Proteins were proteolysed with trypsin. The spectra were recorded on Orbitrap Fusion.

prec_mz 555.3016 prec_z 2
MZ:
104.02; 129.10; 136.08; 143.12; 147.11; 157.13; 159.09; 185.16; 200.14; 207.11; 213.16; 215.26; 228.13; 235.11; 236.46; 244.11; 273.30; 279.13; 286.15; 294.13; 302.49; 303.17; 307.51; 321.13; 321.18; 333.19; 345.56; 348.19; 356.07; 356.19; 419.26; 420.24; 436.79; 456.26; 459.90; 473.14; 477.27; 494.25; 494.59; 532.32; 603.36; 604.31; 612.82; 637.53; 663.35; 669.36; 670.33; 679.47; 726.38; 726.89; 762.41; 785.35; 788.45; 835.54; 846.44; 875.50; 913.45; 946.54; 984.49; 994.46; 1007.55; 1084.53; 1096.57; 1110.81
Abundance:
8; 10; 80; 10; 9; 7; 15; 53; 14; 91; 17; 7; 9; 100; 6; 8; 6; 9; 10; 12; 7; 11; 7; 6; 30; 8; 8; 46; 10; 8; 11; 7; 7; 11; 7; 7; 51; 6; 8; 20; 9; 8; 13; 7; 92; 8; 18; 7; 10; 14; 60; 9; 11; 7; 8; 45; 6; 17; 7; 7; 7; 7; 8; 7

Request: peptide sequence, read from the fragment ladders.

With m/z 555.3016 and charge 2+, the precursor has a neutral mass of 1108.589 Da.

y series, C-terminal end first, starting from the mass of water plus a proton (19.018):
y1 147.11: +128.09 = K
y3 321.18: +174.07 = tentatively S + S
y4 420.24: +99.06 = V
y5 477.27: +57.03 = G
y6 663.35: +186.08 = W
y7 762.41: +99.06 = V
y8 875.50: +113.09 = L/I
y9 946.54: +71.04 = A
From: last y ion; to: whole peptide (MH+); difference: 163.06 = Y

For the b series, read from the N-terminus and start from a proton (1.007):
b2 235.11: +234.10 = a gap, perhaps A + Y, or F + S, or H + P
b3 348.19: +113.08 = L/I

Sequence with mass gaps: YALVWGV<gap 174.07>K. Read L as L or I.

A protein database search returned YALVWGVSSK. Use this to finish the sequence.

The gap of 174.07 is SS, calculated 174.064.
Its calculated mass is 1108.592 Da, and the precursor gives 1108.589.

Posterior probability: 0.98
Labelled peaks: y1-H2O+ (129.10), Y immonium (136.08), y1+ (147.11), W immonium (159.09), internal LV-CO (185.16), a2+ (207.11), internal LV (213.16), b2+ (235.11), internal WG (244.11), internal VW (286.15), y3-H2O+ (303.17), y3+ (321.18), b3+ (348.19), y4+ (420.24), internal LVWG (456.26), y5+ (477.27), y6+ (663.35), y7+ (762.41), y8+ (875.50), y9+ (946.54)